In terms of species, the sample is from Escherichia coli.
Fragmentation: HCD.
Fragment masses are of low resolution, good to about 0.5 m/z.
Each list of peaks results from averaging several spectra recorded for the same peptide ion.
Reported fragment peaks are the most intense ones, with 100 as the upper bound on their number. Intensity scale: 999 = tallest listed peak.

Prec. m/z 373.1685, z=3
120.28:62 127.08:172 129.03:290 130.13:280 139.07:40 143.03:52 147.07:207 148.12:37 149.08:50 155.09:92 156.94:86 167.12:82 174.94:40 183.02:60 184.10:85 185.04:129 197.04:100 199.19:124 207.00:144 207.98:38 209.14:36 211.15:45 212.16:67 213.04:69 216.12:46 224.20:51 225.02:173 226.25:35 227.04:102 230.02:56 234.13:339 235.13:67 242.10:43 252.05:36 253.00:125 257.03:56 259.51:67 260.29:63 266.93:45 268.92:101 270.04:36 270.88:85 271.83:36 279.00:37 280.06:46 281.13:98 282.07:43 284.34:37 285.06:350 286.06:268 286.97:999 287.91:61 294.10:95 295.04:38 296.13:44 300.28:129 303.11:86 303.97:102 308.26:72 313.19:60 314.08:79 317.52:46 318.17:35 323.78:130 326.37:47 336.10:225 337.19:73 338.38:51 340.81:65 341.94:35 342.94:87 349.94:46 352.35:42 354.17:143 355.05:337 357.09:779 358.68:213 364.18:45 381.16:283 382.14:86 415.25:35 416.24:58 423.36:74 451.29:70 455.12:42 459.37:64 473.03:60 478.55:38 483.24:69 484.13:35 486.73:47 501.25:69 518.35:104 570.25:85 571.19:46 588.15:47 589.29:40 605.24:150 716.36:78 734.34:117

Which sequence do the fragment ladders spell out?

The precursor ion (m/z 373.1685, charge 3+) has a neutral mass of 1116.484 Da.

y series, reading in from the C-terminus, initial value water plus a proton (19.018):
y1 147.07: +128.05 = K/Q
y2 234.13: +87.06 = S
y3 381.16: +147.03 = F
y4 518.35: +137.19 = H
y5 605.24: +86.89 = S
y6 734.34: +129.10 = E
From the final y ion to the full peptide (MH+): 383.15 = a gap, not read here

b ladder as read from the N-terminus, with a proton (1.007) as the base:
b2 230.02: +229.01 = possibly D + N, or K/Q + T
b3 286.97: +56.95 = G

b 286.97 plus y 734.34 differs from the neutral mass plus two protons by 97.19 = P

Together the steps give [gap 229.01]GPESHFS(K/Q), with each open stretch written as its mass.

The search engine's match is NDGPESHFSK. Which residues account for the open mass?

ND accounts for the 229.01 gap (calc. 229.070).
The peptide's calculated mass is 1116.484 Da.

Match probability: 99%
Fragment annotation:
- y1-H2O+, 129.03
- y1+, 147.07
- y2-H2O+, 216.12
- b2+, 230.02
- y2+, 234.13
- b3+, 286.97
- y5++, 303.11
- y3+, 381.16
- y3+ isotope, 382.14
- y4+, 518.35
- y5+, 605.24
- y6+, 734.34